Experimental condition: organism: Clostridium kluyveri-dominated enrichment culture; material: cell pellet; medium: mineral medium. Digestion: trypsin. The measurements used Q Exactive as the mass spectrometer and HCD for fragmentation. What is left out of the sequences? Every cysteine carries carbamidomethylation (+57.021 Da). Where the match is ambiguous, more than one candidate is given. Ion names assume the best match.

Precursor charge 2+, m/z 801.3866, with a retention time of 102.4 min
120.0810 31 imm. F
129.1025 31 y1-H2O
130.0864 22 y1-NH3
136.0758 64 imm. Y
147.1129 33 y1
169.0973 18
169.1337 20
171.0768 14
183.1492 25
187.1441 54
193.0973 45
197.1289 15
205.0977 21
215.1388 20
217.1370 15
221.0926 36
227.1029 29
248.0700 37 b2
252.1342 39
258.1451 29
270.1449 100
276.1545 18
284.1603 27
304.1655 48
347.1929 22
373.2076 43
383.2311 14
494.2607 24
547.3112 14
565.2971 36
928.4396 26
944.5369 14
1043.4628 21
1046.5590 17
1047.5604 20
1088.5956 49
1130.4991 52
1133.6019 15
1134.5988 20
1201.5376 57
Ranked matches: {"SCINSNNLFEYLK": "60%"}